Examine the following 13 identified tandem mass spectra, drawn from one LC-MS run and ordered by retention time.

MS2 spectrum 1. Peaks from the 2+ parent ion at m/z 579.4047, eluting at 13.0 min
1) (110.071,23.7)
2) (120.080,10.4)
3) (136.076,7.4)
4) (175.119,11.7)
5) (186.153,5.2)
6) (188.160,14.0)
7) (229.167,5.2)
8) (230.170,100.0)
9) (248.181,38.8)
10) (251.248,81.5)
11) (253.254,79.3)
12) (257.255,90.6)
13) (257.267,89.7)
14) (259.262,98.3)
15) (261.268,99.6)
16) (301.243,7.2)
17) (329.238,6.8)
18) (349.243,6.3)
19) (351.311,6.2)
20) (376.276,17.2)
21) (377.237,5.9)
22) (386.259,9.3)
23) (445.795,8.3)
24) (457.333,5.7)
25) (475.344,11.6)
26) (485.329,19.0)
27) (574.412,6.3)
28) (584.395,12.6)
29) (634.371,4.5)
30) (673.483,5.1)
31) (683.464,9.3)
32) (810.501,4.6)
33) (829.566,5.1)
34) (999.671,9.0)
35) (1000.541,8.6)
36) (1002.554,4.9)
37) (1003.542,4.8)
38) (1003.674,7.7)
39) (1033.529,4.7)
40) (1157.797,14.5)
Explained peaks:
  376.276 y1 +K[TMT6plex]
  475.344 y2 +V
  574.412 y3 +V
  673.483 y4 +V
  829.566 y6 +GV
  329.238 b1 +[TMT6plex]-V
  386.259 b2 +G
  485.329 b3 +V
  584.395 b4 +V
  683.464 b5 +V
  301.243 a1
  457.333 a3
  1157.797 parent
  230.170 whole tag
Candidate: [TMT6plex]-VGVVVVK[TMT6plex], 90%
Formula: C49[13C]8H102N10[15N]2O12

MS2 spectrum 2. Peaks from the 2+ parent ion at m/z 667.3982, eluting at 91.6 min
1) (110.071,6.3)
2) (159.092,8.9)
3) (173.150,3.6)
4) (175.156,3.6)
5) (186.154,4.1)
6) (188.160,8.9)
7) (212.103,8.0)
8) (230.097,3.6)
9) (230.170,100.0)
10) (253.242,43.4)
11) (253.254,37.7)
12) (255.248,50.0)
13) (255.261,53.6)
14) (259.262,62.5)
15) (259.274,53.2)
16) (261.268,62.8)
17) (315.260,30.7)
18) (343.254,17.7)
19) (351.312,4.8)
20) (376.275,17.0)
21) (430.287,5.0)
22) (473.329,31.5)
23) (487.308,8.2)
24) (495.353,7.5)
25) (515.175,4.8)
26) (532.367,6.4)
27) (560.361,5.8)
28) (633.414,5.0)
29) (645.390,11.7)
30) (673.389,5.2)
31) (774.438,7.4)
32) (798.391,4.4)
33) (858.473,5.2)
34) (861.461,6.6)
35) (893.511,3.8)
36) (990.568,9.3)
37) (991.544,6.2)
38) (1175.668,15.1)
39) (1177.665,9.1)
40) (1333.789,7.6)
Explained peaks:
  376.275 y1 +K[TMT6plex]
  473.329 y2 +P
  560.361 y3 +S
  991.544 y7
  343.254 b1 +[TMT6plex]-L
  430.287 b2 +S
  487.308 b3 +G
  673.389 b4 +W
  774.438 b5 +T
  861.461 b6 +S
  315.260 a1
  645.390 a4
  1333.789 parent
  159.092 Imm-W
  230.170 whole tag
Candidate: [TMT6plex]-LSGWTSPK[TMT6plex], 99%
Formula: C56[13C]8H102N12[15N]2O16

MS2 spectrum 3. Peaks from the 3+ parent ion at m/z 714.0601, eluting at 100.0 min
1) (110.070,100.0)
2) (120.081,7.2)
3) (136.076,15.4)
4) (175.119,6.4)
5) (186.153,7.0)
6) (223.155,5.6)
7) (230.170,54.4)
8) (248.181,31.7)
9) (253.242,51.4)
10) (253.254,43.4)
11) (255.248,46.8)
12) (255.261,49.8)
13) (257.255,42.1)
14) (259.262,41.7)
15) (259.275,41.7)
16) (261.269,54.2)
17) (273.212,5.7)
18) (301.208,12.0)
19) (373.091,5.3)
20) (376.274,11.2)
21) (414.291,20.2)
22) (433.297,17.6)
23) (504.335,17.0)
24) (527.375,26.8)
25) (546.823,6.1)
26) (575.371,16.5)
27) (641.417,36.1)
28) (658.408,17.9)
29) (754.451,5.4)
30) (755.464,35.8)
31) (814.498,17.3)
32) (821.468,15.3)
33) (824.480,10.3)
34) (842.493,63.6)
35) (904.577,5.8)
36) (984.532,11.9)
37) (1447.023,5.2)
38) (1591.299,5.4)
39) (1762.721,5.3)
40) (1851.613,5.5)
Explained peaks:
  376.274 y1 +K[TMT6plex]
  433.297 y2 +G
  504.335 y3 +A
  575.371 y4 +A
  301.208 b1 +[TMT6plex]-A
  414.291 b2 +L
  527.375 b3 +L
  641.417 b4 +N
  755.464 b5 +N
  842.493 b6 +S
  546.823 b8(2+) +HL
  658.408 y5-64
  821.468 y6-64
  984.532 y7-64
  824.480 b6-18
  273.212 a1
  814.498 a6
  110.070 Imm-H
  136.076 Imm-Y
  230.170 whole tag
Candidate: [TMT6plex]-ALLNNSHLYYM[Oxidation]AAGK[TMT6plex], 99%
Formula: C91[13C]8H156N22[15N]2O26S

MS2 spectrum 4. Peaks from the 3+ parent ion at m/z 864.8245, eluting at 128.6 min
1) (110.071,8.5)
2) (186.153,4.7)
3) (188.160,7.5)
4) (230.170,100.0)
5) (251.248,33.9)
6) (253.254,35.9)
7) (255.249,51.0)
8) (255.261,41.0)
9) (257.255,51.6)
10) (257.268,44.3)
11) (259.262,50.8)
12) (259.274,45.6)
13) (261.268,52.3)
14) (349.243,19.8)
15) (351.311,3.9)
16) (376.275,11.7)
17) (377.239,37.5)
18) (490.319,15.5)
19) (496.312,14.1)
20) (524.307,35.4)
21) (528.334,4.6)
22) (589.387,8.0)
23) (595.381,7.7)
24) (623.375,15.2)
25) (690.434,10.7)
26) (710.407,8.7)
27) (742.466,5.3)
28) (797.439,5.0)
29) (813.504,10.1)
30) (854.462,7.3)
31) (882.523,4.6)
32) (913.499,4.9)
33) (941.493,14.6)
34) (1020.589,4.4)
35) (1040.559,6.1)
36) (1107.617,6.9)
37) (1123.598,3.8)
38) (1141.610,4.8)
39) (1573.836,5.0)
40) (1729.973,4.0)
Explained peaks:
  376.275 y1 +K[TMT6plex]
  882.523 y7
  528.334 b3 +[TMT6plex]-IGQ
  742.466 b5 +IT
  813.504 b6 +A
  710.407 b12-18(2+)
  110.071 Imm-H
  230.170 whole tag
Candidate: [TMT6plex]-IGQITAHTVTVSWSPPTGGPK[TMT6plex], 90%
Formula: C112[13C]8H192N28[15N]2O33

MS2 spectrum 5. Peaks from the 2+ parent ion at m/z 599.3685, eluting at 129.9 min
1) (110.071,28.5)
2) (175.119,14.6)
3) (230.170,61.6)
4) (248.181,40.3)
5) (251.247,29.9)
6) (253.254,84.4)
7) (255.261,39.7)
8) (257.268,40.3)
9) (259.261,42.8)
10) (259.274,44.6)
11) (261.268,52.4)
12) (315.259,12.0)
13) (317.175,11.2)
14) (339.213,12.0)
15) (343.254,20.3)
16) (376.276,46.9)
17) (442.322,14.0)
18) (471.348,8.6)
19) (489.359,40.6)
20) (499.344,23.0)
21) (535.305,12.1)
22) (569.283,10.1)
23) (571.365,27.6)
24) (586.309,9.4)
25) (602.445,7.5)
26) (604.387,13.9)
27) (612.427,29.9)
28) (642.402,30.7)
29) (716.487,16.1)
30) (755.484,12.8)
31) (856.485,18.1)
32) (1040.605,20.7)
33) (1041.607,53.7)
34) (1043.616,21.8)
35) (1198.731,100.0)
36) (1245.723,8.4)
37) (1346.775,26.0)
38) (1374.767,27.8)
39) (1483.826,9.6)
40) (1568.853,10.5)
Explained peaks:
  175.119 y1 +R
  586.309 y4 +PQW
  343.254 b1 +[TMT6plex]-I
  499.344 b3 +GV
  612.427 b4 +I
  569.283 y4-17
  315.259 a1
  471.348 a3
  230.170 whole tag
Candidate: [TMT6plex]-IGVIPQWR, 90%
Formula: C54[13C]4H93N14[15N]O12

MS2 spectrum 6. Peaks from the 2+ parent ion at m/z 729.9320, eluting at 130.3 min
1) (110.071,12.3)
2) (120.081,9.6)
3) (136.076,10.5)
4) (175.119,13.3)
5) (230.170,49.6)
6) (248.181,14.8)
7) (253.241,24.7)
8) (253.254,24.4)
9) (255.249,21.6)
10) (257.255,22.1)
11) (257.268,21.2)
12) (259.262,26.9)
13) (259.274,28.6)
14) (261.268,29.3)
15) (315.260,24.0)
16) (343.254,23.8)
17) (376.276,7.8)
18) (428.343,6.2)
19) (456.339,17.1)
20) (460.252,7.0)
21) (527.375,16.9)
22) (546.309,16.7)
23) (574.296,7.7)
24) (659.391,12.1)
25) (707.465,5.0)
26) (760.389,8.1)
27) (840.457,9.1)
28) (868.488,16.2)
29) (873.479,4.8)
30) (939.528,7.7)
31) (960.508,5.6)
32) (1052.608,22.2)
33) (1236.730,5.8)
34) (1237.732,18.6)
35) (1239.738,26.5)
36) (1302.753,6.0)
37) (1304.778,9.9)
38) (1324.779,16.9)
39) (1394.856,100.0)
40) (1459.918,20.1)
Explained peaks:
  175.119 y1 +R
  343.254 b1 +[TMT6plex]-I
  456.339 b2 +L
  527.375 b3 +A
  868.488 y8-64
  939.528 y9-64
  1052.608 y10-64
  707.465 b5-64
  315.260 a1
  428.343 a2
  230.170 whole tag
Candidate: [TMT6plex]-ILAPM[Oxidation]LSEAIR, 90%
Formula: C62[13C]4H116N15[15N]O18S
Likely also present: [TMT6plex]-SGATITSQFQSASPTTYSLSVNPSTR (4+), giving y4 460.252, b4 546.309, y5 574.296, b5 659.391, y7 760.389, y8 873.479, y9 960.508

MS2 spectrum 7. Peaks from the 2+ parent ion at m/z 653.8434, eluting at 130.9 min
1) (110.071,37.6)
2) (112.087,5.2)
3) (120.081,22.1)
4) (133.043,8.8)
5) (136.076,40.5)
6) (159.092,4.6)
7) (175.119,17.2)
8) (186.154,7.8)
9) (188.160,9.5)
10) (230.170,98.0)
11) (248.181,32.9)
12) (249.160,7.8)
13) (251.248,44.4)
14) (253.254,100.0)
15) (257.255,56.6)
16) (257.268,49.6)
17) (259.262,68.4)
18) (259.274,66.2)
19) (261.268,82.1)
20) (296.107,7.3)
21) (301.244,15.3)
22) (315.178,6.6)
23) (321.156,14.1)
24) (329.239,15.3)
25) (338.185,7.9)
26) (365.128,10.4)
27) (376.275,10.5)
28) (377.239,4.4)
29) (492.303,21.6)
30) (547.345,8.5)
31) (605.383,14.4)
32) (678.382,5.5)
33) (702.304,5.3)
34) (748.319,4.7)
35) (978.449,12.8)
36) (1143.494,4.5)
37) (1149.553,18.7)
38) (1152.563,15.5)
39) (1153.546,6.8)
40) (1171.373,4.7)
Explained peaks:
  175.119 y1 +R
  338.185 y2 +Y
  702.304 y5 +FGC[Carbamidomethyl]
  978.449 y7 +YL
  329.239 b1 +[TMT6plex]-V
  492.303 b2 +Y
  605.383 b3 +L
  321.156 y2-17
  301.244 a1
  112.087 Imm-R-17
  120.081 Imm-F
  133.043 Imm-C(cam)
  136.076 Imm-Y
  230.170 whole tag
Candidate: [TMT6plex]-VYLFGC[Carbamidomethyl]YR, 99%
Formula: C59[13C]4H92N13[15N]O14S

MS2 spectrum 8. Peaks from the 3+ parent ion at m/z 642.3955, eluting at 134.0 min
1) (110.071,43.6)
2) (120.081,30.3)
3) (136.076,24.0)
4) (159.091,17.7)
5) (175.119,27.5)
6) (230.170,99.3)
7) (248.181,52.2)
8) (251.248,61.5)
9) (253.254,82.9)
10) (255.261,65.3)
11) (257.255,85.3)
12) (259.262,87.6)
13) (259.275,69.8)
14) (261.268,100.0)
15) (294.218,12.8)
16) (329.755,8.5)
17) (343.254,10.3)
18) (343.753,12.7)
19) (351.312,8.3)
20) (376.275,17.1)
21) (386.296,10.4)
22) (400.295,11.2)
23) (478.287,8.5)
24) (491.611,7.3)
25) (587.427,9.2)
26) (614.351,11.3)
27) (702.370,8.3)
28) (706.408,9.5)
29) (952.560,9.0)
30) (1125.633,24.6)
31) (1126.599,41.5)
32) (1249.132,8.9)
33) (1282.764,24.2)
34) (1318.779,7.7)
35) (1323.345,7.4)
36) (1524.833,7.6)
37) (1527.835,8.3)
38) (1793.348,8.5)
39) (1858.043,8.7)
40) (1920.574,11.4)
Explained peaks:
  175.119 y1 +R
  702.370 y5
  1126.599 y9
  587.427 b1 +[TMT6plex]-K[TMT6plex]
  294.218 b1(2+)
  343.753 b2(2+) +V
  400.295 b3(2+) +L
  159.091 Imm-W
  230.170 whole tag
Candidate: [TMT6plex]-K[TMT6plex]VLPLVDNNIWR, 90%
Formula: C84[13C]8H151N21[15N]2O21

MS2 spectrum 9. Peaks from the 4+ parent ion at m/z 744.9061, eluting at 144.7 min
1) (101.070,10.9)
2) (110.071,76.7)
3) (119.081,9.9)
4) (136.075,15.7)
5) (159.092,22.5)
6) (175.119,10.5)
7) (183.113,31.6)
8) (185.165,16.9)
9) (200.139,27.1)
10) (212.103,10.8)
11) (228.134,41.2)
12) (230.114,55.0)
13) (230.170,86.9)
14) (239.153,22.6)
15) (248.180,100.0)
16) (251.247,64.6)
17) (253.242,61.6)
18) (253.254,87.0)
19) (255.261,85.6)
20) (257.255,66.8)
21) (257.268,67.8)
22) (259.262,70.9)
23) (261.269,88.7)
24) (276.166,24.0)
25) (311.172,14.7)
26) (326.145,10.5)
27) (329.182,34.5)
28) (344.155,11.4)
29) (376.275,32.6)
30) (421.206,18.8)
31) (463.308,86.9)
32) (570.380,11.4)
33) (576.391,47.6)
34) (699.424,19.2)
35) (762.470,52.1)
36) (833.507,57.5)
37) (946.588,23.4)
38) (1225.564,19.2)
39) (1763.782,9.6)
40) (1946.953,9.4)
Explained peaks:
  376.275 y1 +K[TMT6plex]
  463.308 y2 +S
  576.391 y3 +I
  762.470 y4 +W
  833.507 y5 +A
  946.588 y6 +L
  311.172 internal TQV-18
  326.145 internal NTQ-18
  329.182 internal TQV
  344.155 internal NTQ
  101.070 Imm-Q
  110.071 Imm-H
  159.092 Imm-W
  230.170 whole tag
Candidate: [TMT6plex]-INTQVIAC[Carbamidomethyl]SVDSQFTHLAWISK[TMT6plex], 90%
Formula: C128[13C]8H216N32[15N]2O38S

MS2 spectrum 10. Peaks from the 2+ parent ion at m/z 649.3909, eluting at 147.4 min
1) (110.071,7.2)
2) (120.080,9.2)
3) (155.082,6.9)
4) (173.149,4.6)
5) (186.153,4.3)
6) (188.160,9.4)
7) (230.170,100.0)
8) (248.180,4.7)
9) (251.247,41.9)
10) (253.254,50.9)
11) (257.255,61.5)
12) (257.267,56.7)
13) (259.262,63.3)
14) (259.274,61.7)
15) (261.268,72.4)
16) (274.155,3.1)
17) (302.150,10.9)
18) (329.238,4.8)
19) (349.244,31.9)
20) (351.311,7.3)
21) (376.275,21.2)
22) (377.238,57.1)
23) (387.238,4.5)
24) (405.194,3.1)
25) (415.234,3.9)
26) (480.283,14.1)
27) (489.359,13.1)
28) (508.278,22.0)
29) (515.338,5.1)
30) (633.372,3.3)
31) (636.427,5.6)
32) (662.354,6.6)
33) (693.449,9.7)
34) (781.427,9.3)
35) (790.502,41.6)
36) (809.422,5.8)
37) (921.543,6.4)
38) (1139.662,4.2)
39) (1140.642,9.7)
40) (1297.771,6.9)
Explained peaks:
  376.275 y1 +K[TMT6plex]
  489.359 y2 +L
  636.427 y3 +F
  693.449 y4 +G
  790.502 y5 +P
  921.543 y6 +M
  377.238 b1 +[TMT6plex]-F
  508.278 b2 +M
  662.354 b4 +PG
  809.422 b5 +F
  387.238 y5-17(2+)
  349.244 a1
  480.283 a2
  781.427 a5
  1297.771 parent
  302.150 internal PGF
  415.234 internal PGFL
  120.080 Imm-F
  230.170 whole tag
Candidate: [TMT6plex]-FMPGFLK[TMT6plex], 99%
Formula: C58[13C]8H102N10[15N]2O12S

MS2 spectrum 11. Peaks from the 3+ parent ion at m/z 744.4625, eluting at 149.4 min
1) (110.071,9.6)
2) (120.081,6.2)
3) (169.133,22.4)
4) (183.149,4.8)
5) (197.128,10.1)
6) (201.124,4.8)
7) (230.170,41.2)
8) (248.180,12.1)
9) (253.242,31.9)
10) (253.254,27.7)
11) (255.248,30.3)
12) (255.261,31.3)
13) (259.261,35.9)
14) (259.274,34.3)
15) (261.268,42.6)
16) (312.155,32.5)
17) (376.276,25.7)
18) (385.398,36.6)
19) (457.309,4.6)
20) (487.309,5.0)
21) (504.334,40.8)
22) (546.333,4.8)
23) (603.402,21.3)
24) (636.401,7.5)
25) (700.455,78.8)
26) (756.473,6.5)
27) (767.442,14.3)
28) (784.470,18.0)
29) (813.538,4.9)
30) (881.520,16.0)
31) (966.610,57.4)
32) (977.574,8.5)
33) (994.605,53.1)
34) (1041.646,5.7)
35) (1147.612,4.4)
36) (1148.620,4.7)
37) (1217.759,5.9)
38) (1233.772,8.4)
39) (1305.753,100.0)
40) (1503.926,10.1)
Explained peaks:
  376.276 y1 +K[TMT6plex]
  504.334 y2 +Q
  603.402 y3 +V
  700.455 y4 +P
  813.538 y5 +L
  1041.646 y7 +DI
  457.309 b2 +[TMT6plex]-AR
  784.470 b5 +PVM
  881.520 b6 +P
  994.605 b7 +L
  546.333 b8(2+) +P
  1305.753 b10 +VD
  487.309 y2-17
  636.401 b4-17
  767.442 b5-17
  977.574 b7-17
  756.473 a5
  966.610 a7
  169.133 internal PV-28
  197.128 internal PV
  312.155 internal PVD
  230.170 whole tag
Candidate: [TMT6plex]-ARPVMPLPVDILPVQK[TMT6plex], 99%
Formula: C98[13C]8H181N23[15N]2O24S

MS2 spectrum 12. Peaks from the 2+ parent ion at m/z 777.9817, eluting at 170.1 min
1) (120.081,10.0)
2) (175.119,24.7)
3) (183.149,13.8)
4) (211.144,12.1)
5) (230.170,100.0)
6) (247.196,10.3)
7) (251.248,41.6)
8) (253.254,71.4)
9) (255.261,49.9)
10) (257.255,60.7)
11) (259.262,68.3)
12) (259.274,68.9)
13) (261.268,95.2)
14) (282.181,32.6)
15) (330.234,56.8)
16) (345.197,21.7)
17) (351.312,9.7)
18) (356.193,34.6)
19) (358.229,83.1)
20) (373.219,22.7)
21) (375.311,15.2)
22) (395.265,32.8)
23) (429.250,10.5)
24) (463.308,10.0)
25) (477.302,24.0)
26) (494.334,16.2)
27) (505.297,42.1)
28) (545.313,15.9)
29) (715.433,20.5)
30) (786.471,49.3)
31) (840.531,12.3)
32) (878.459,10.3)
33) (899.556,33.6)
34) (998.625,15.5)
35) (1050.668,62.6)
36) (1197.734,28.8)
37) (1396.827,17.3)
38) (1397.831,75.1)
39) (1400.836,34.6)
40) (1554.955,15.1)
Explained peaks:
  175.119 y1 +R
  373.219 y3 +PT
  840.531 y8
  1050.668 y10 +PL
  1197.734 y11 +F
  358.229 b1 +[TMT6plex]-Q
  505.297 b2 +F
  715.433 b4 +PL
  786.471 b5 +A
  899.556 b6 +L
  998.625 b7 +V
  356.193 y3-17
  330.234 a1
  1554.955 parent
  282.181 internal PLA
  395.265 internal PLAL
  429.250 internal FPLA
  494.334 internal PLALV
  120.081 Imm-F
  230.170 whole tag
Candidate: [TMT6plex]-QFPLALVLAPTR, 99%
Formula: C71[13C]4H124N17[15N]O17

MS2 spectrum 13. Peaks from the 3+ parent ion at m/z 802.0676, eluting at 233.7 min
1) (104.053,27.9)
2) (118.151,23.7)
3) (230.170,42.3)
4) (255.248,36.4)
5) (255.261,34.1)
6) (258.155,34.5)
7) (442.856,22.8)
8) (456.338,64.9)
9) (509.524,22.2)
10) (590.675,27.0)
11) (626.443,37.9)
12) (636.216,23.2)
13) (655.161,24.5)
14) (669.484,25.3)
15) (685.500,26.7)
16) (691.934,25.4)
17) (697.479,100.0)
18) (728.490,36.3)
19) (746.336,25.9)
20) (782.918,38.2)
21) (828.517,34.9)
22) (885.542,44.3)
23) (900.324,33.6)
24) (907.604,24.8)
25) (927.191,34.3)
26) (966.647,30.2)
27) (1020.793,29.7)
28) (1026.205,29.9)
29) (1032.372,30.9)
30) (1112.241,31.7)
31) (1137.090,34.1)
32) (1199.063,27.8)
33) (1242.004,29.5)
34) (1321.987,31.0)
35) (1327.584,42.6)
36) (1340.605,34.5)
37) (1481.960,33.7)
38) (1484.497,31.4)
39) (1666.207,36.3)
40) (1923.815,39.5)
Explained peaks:
  456.338 b2 +[TMT6plex]-LL
  626.443 b4 +IG
  697.479 b5 +A
  828.517 b6 +M
  885.542 b7 +G
  258.155 y2-18
  669.484 a5
  104.053 Imm-M
  230.170 whole tag
Candidate: [TMT6plex]-LLIGAMGLASC[Carbamidomethyl]EFMFEETR, 90%
Formula: C103[13C]4H171N24[15N]O31S3

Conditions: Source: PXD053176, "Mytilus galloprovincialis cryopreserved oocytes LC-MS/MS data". Derived from Mytilus galloprovincialis. The sample: material: oocytes; multiplexed conditions: seawater control, DMSO 1.5 M, ethylene glycol 1.5 M, each cryoprotectant with flash freezing or monitored slow freezing; fraction: 8. The digesting enzyme was trypsin. Spectra were acquired on LTQ Orbitrap Elite.